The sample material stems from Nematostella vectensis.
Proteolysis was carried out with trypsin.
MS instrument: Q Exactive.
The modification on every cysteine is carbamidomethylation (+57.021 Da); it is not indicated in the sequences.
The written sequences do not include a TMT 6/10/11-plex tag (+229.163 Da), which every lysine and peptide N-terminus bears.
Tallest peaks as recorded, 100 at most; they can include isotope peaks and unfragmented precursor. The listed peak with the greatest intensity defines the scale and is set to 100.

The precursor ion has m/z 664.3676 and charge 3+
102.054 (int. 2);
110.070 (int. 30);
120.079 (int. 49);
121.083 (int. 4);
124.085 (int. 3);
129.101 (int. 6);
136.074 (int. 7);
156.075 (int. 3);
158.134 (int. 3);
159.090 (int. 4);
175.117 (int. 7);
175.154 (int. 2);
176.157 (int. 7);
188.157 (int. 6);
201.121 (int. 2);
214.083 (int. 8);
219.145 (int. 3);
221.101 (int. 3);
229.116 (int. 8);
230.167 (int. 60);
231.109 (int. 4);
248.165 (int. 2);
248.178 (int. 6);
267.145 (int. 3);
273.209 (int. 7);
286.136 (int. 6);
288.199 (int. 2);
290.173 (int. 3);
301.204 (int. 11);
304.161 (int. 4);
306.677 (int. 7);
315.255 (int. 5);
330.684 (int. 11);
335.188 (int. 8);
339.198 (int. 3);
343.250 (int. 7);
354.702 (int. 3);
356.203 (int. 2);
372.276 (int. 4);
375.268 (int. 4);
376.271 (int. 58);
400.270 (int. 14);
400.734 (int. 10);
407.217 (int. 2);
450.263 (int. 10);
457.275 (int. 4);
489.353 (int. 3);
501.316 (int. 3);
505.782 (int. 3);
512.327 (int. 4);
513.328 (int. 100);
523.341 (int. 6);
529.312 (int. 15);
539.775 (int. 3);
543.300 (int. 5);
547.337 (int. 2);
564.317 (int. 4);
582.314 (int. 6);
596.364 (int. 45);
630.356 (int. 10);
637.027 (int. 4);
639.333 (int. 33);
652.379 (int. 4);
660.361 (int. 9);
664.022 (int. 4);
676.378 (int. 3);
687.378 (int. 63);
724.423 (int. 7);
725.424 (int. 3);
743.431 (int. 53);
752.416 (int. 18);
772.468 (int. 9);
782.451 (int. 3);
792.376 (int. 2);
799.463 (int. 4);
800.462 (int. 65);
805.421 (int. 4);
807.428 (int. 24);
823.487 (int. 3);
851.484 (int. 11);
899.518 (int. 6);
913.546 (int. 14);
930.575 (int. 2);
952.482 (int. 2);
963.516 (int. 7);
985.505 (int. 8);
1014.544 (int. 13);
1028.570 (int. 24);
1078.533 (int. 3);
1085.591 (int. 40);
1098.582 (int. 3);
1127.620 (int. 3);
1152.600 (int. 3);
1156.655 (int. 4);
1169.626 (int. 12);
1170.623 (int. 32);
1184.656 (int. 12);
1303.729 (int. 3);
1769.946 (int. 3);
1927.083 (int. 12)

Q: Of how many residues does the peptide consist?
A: Residues: 14.

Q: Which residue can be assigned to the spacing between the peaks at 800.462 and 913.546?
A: With a residue mass of 113.084, leucine or isoleucine (L/I) matches the gap of 113.084.

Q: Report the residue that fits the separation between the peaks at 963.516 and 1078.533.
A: With a residue mass of 115.027, aspartate (D) matches the gap of 115.017.

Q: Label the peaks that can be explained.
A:
m/z 376.271: y1
m/z 513.328: y2
m/z 660.361: y3
m/z 330.684: y3 2+
m/z 807.428: y4
m/z 963.516: y6
m/z 1078.533: y7
m/z 539.775: y7 2+
m/z 301.204: b1
m/z 400.270: b2
m/z 529.312: b3
m/z 630.356: b4
m/z 687.378: b5
m/z 800.462: b6
m/z 913.546: b7
m/z 1028.570: b8
m/z 1085.591: b9
m/z 1184.656: b10
m/z 596.364: y3-CH4SO
m/z 743.431: y4-CH4SO
m/z 899.518: y6-CH4SO
m/z 1014.544: y7-CH4SO
m/z 1127.620: y8-CH4SO
m/z 782.451: b6-H2O
m/z 273.209: a1
m/z 372.276: a2
m/z 501.316: a3
m/z 772.468: a6
m/z 1156.655: a10
m/z 201.121: int(VE-CO)
m/z 229.116: int(VE)
m/z 286.136: int(LDG)
m/z 304.161: int(GVF)
m/z 102.054: E immonium
m/z 110.070: H immonium
m/z 120.079: F immonium
m/z 230.167: intact tag
m/z 121.083: F immonium isotope

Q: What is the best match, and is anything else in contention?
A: AVETGLLDGVFM(+15.99)HK
Confidence in the match: 99%
Alternatives: none